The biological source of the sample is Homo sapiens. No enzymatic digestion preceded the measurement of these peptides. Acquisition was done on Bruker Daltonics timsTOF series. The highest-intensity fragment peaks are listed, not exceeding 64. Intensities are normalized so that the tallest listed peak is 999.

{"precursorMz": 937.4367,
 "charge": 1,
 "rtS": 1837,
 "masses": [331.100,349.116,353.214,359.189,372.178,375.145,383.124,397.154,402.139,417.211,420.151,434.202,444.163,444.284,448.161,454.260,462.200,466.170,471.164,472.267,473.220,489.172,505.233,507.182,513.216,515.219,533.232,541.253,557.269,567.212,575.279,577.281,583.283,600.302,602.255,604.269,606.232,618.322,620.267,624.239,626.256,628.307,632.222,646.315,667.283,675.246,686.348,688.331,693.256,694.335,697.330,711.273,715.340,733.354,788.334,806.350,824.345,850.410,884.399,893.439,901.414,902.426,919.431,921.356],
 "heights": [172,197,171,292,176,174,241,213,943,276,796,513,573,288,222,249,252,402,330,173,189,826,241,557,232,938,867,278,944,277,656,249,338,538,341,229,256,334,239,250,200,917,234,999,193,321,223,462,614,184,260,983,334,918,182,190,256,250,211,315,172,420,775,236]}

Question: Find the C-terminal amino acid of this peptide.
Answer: Tryptophan, W.

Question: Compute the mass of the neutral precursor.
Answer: The expression (m/z − 1.00728) × 1 evaluates to 936.429 Da.

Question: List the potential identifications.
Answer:
- IISGTCASW [confident, 99%]

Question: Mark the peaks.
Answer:
- int. SGTC, 349.12
- b4-H2O+, 353.21
- int. ISGT, 359.19
- y4-H2O+, 448.16
- b5-H2O+, 454.26
- y4+, 466.17
- b5+, 472.27
- b6-H2O+, 557.27
- y5+, 567.21
- b6+, 575.28
- y6-H2O+, 606.23
- a7+, 618.32
- y6+, 624.24
- b7-H2O+, 628.31
- b7+, 646.32
- y7-H2O+, 693.26
- y7+, 711.27
- b8-H2O+, 715.34
- b8+, 733.35
- y8-H2O+, 806.35
- y8+, 824.35
- prec-H2O+, 919.43